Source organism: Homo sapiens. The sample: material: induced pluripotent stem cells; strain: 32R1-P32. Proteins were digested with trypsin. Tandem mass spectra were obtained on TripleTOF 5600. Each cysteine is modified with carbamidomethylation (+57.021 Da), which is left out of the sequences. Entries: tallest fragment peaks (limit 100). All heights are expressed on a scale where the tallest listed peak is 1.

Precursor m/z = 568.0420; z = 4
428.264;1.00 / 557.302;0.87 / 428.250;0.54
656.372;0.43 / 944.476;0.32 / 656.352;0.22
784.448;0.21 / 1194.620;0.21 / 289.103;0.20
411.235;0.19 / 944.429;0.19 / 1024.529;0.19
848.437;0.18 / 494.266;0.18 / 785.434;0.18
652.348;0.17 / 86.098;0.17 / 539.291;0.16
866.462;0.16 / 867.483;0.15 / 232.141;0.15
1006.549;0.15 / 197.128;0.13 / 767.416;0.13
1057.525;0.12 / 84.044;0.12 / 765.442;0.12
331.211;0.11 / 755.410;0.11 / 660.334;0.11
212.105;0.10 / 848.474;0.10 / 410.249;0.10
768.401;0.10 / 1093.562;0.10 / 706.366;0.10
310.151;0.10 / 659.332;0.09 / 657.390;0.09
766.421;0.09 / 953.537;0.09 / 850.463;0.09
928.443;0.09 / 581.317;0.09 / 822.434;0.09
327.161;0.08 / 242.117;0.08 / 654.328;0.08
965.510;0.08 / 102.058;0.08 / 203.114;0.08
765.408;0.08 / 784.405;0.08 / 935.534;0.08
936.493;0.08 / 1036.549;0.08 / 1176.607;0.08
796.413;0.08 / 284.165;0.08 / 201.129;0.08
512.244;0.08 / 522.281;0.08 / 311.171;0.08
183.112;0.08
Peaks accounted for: 232.141 y2 +GR, 331.211 y3 +V, 428.264 y4 +P, 557.302 y5 +E, 656.372 y6 +V, 944.476 y8 +CQ, 1057.525 y9 +L, 652.348 b7, 866.462 b9 +LT, 1024.529 b11 +SA, 410.249 y4-18, 411.235 y4-17, 539.291 y5-18, 766.421 y7-18, 767.416 y7-17, 212.105 b3-18, 848.474 b9-18, 1006.549 b11-18, 1093.562 b12-18, 1194.620 b13-18, 848.437 b17-17(2+), 197.128 int. PV, 310.151 int. THA, 84.044 E-18 immonium, 86.098 L/I immonium
Match: GTAITHALTSASTLCQVEPVGR
Confidence in the match: 90%
Runners-up: -
Modified residues: only the fixed ones
Theoretical neutral mass: 2268.1532 Da
Error: -6.3 ppm
Explained intensity: 55%
Bonds covered: 10 of 21
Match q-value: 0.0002
Protein's organism: Homo sapiens
Order not shown by the fragments: G1-A7, L8-T9, S10-A11, S12-T13, C15-Q16, G21-R22